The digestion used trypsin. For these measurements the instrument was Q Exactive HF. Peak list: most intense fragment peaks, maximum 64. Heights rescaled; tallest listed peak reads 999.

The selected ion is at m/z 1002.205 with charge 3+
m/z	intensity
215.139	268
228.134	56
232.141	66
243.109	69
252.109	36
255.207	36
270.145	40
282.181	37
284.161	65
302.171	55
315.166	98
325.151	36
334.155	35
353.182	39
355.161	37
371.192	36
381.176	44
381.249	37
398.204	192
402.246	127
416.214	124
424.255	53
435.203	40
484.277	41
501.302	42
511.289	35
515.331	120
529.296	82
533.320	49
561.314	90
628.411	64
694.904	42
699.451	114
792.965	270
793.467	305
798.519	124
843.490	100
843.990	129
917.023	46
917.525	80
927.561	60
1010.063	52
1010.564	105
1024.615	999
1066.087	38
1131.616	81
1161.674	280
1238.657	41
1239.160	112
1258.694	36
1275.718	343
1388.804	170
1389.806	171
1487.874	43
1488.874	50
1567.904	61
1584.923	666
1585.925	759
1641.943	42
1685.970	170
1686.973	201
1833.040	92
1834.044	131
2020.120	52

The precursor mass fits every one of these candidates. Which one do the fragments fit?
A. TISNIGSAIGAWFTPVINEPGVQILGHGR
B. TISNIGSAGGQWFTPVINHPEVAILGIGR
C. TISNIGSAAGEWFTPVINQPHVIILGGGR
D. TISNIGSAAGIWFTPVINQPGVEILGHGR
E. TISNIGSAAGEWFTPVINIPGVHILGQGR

B - TISNIGSAGGQWFTPVINHPEVAILGIGR.

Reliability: almost certain, 99%
Fragment ions: y10 at 1024.615; y15 iso1 at 1585.925; y15 at 1584.923; y12 at 1275.718; y15++ iso1 at 793.467; y11 at 1161.674; y15++ at 792.965; b2 at 215.139; y16 iso1 at 1686.973; b4-H2O at 398.204; y13 iso1 at 1389.806; y16 at 1685.970; y13 at 1388.804; y17 iso1 at 1834.044; y16++ iso1 at 843.990; y4 at 402.246; b4 at 416.214; y8 at 798.519; y5 at 515.331; y7 at 699.451; y24++ iso1 at 1239.160; y18++ iso1 at 1010.564; y16++ at 843.490; int. ISN at 315.166; y17 at 1833.040; int. PVINH at 561.314; b5 at 529.296; y17++ iso1 at 917.525; int. GGQ at 243.109; y2 at 232.141; b3-H2O at 284.161; y6 at 628.411; y15-NH3 at 1567.904; y9 at 927.561; int. NI at 228.134; b3 at 302.171; int. PVIN at 424.255; y18++ at 1010.063; y14 iso1 at 1488.874; y17++ at 917.023; y14 at 1487.874; a5 at 501.302; y13++ at 694.904; y24++ at 1238.657; int. WFT at 435.203; int. NH at 252.109; y12-NH3 at 1258.694; int. WF at 334.155; b5-H2O at 511.289